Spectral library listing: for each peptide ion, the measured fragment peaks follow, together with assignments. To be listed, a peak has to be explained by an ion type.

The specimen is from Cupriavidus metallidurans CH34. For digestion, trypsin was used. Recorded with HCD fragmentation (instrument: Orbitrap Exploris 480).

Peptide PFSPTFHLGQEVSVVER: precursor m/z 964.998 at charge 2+
175.119:179 y1
217.133:212 a2
223.153:44 int. HL-CO
245.128:185 b2
251.150:53 int. HL
285.133:54 int. FH
304.160:87 y2
332.157:253 b3
403.231:58 y3
483.231:144 int. PTFH
589.330:137 y5
596.320:126 int. PTFHL
626.836:165 y11²⁺
677.328:60 b6
688.403:133 y6
700.376:91 y12²⁺
786.399:100 a7
799.419:275 y14²⁺
799.919:309 y14²⁺ isotope
814.394:177 b7
817.440:101 y7
834.424:85 y15-NH3²⁺
842.940:124 y15²⁺
843.445:206 y15²⁺ isotope
955.988:82 p-H2O²⁺
1002.522:999 y9
1115.605:585 y10
1252.660:504 y11
1399.732:168 y12
1597.835:189 y14
Reliability: 0.99

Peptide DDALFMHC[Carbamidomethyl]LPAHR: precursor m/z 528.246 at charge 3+
158.091:109 y1-NH3
175.119:999 y1
203.067:511 a2
231.060:930 b2
274.101:86 a3
302.100:338 b3
312.182:92 y2
416.174:91 int. FMH
445.724:591 y7²⁺
463.247:110 y4-NH3
480.268:815 y4
511.247:136 y8²⁺
584.778:147 y9²⁺
593.349:281 y5
641.325:169 y10²⁺
736.363:87 y6-NH3
753.382:897 y6
890.433:329 y7
1021.466:87 y8
Reliability: 0.99